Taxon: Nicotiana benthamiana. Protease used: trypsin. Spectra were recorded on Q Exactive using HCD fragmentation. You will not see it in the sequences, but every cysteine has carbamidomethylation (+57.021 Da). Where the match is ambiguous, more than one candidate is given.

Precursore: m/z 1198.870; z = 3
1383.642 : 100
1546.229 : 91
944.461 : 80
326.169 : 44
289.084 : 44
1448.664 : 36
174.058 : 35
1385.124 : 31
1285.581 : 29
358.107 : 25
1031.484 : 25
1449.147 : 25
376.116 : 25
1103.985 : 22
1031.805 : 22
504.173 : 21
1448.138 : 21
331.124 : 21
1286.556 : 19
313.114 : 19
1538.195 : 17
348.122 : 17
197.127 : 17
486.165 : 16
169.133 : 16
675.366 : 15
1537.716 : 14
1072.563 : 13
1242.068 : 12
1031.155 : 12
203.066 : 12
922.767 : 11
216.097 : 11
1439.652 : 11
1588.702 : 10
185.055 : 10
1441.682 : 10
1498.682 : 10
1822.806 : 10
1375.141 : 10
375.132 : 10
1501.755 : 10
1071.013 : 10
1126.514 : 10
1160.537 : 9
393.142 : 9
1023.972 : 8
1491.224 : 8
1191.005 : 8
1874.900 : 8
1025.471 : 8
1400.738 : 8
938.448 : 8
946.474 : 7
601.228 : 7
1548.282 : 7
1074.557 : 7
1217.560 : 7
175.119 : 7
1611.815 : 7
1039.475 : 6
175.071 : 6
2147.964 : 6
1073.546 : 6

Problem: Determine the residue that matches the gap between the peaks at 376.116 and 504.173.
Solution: The spacing comes out at 128.057. That corresponds to glutamine (Q), residue mass 128.059.

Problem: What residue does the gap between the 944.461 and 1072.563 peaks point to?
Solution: A residue mass of 128.095, that of lysine (K), matches the observed gap of 128.102.

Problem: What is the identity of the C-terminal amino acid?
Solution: R, that is, arginine.

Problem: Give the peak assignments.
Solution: 175.119: y1 | 675.366: y5 | 944.461: y8 | 1072.563: y9 | 1400.738: y12 | 1874.900: y16 | 1023.972: y18++ | 1103.985: y19++ | 1160.537: y20++ | 1242.068: y21++ | 1285.581: y22++ | 1383.642: y24++ | 1448.138: y25++ | 1546.229: y27++ | 174.058: b1 | 289.084: b2 | 376.116: b3 | 504.173: b4 | 601.228: b5 | 1025.471: b9 | 1375.141: y24-NH3++ | 1439.652: y25-NH3++ | 1537.716: y27-NH3++ | 358.107: b3-H2O | 486.165: b4-H2O | 348.122: a3 | 169.133: internal-PV-CO | 175.071: internal-DS-CO | 185.055: internal-DS-H2O | 197.127: internal-PV | 203.066: internal-DS | 216.097: internal-SQ | 313.114: internal-DSQ-H2O | 331.124: internal-DSQ

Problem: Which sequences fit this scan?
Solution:
- (ac)-MDSQPVEPVSYICGDCGQENTLKPGDVIQCR | very high, 99%

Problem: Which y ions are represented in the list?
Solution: y1, y5, y8, y9, y12, y16, y18, y19, y20, y21, y22, y24, y25 and y27.

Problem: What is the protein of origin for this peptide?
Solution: DNA-directed RNA polymerases II, IV and V subunit 12 (LOC107781327, A0A1S3YYT4, Nicotiana tabacum), residues 1 to 31.

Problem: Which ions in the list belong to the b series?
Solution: b1, b2, b3, b4, b5 and b9.